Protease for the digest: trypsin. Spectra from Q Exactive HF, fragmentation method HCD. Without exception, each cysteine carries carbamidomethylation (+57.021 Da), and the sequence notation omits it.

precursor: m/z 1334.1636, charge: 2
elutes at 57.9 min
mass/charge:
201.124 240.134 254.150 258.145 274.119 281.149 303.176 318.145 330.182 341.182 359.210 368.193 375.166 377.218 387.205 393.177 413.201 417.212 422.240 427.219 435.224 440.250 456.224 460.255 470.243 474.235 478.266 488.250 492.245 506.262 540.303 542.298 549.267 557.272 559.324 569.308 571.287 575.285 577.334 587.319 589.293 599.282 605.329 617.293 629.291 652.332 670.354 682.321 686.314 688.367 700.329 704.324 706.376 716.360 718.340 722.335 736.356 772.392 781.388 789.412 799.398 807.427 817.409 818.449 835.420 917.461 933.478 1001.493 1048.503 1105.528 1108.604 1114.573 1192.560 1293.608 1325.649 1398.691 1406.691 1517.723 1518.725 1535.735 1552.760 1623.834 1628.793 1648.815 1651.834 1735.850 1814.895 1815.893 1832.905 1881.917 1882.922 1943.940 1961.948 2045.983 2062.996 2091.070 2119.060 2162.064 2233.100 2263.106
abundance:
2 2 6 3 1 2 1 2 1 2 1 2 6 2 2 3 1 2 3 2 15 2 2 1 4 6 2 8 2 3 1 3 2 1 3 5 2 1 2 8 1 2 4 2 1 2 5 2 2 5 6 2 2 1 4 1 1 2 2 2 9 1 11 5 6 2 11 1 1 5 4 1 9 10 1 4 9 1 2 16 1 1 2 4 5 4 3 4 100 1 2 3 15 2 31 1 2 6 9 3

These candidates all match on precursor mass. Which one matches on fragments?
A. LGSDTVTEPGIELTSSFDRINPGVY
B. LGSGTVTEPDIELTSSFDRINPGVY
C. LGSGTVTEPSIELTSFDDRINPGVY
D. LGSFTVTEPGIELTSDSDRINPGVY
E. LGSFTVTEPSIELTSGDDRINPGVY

Answer: E
Matches (b and y ions) = 9 for A, 9 for B, 9 for C, 18 for D and 25 for E.

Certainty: 99%
Peaks accounted for:
internal TV: 201.124
b3-H2O+: 240.134
internal PGV: 254.150
b3+: 258.145
y2+: 281.149
internal NPGV: 368.193
b4-H2O+: 387.205
internal GSFT: 393.177
y4-H2O+: 417.212
internal VTEP: 427.219
y4+: 435.224
a5+: 478.266
b5-H2O+: 488.250
b5+: 506.262
internal PSIEL: 540.303
y5+: 549.267
a6+: 577.334
b6-H2O+: 587.319
b6+: 605.329
b7-H2O+: 688.367
b7+: 706.376
a8+: 807.427
b8-H2O+: 817.409
y7+: 818.449
b8+: 835.420
y8+: 933.478
b10-H2O+: 1001.493
y9+: 1048.503
y10+: 1105.528
b11-H2O+: 1114.573
y11+: 1192.560
y12+: 1293.608
p-NH3++: 1325.649
y13+: 1406.691
y14-H2O+: 1517.723
y14-H2O+ isotope: 1518.725
y14+: 1535.735
y15+: 1648.815
y16+: 1735.850
y17-H2O+: 1814.895
y17-H2O+ isotope: 1815.893
y17+: 1832.905
y18-H2O+: 1943.940
y18+: 1961.948
y19-NH3+: 2045.983
y19+: 2062.996
a20+: 2091.070
b20+: 2119.060
y20+: 2162.064
b21+: 2233.100
y21+: 2263.106